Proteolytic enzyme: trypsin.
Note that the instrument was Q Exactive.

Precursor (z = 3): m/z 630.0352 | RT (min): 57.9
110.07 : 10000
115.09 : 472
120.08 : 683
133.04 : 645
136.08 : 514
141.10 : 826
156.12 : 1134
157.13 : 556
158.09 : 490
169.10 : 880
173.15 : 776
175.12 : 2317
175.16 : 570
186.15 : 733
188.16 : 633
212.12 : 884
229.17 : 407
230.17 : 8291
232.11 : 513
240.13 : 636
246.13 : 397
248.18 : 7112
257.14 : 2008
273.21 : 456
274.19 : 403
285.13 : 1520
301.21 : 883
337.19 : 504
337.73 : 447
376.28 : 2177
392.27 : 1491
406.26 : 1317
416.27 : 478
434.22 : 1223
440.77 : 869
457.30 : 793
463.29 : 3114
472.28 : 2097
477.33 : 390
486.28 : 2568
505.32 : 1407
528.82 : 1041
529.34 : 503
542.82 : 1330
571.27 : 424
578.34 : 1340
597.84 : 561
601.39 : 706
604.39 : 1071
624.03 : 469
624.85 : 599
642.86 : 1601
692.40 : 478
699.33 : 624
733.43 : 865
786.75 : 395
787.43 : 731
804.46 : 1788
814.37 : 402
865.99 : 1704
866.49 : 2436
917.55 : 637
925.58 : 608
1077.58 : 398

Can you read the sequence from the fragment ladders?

The precursor is at m/z 630.0352, its charge is 3+, and its neutral mass is 1887.084 Da.

y ladder, read from the C-terminal end, beginning with water plus a proton (19.018):
y1 376.28: +357.26 = K(+229.16)
y2 505.32: +129.04 = E
y3 604.39: +99.07 = V
y4 733.43: +129.04 = E
y5 804.46: +71.03 = A
y6 917.55: +113.09 = L/I
y7 1077.58: +160.03 = C(+57.02)
From the final y ion to the full peptide (MH+): 810.51 = an unresolved gap

From these steps alone: <gap 810.51>C(cam)LAEVEK(tmt). I and L are not distinguished.

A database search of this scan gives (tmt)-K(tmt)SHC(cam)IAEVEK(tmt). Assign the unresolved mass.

- (tmt)-K(tmt)SH: calculated 810.512, observed 810.51
Total: 1887.086 Da calculated, 1887.084 Da from the precursor.

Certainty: 99%
Fragment ions: imm(H) (110.07) | imm(C(cam)) (133.04) | tag ion (230.17) | b(2)^2 (337.73) | y(1) (376.28) | b(3)^2 (406.26) | b(4)^2 (486.28) | y(2) (505.32) | b(5)^2 (542.82) | b(6)^2 (578.34) | y(3) (604.39) | parent-18^3 (624.03) | b(7)^2 (642.86) | b(8)^2 (692.40) | y(4) (733.43) | y(5) (804.46) | y(6) (917.55) | y(7) (1077.58)